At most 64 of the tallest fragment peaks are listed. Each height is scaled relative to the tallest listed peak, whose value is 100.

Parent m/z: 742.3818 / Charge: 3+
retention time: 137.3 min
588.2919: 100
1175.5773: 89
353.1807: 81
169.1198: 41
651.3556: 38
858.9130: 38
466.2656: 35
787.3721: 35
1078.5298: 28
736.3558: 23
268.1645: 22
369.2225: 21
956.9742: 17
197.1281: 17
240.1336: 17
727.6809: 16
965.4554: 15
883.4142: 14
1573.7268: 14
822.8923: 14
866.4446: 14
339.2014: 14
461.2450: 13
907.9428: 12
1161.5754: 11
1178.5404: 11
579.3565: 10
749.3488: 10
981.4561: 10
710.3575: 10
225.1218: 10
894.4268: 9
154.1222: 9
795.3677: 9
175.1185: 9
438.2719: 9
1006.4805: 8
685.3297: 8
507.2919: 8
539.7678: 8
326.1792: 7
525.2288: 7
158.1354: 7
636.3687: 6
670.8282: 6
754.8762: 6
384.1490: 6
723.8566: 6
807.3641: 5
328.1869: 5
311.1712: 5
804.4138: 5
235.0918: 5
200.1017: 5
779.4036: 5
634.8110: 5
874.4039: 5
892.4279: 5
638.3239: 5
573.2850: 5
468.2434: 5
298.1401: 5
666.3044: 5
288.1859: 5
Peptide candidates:
1) [-17.0265]-QLQLLGSGAAQPPDSQPGQPPR | 99%
Chemical formula: C96H153N29O32; Calculated mass: 2224.1236 Da; Error: -0.0 ppm; Bonds covered: 12 of 21; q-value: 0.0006; Measured neutral mass: 2224.124 Da; Residues the ladder does not order: Q1-L2, S7-Q11, P13-D14, P17-Q19
Peak identities: y1 = 175.1185, y3 = 369.2225, y6 = 651.3556, y6^2+ = 326.1792, y7 = 779.4036, y8 = 866.4446, y10 = 1078.5298, y10^2+ = 539.7678, y11 = 1175.5773, y11^2+ = 588.2919, b2 = 225.1218, b3 = 353.1807, b4 = 466.2656, b5 = 579.3565, b6 = 636.3687, a2 = 197.1281, a4 = 438.2719, internal AQ = 200.1017, internal PPDSQ = 525.2288

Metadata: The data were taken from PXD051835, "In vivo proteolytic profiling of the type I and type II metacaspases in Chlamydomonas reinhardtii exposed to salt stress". The specimen is from Chlamydomonas reinhardtii. The proteins were cleaved with trypsin. The instrument was Q Exactive HF.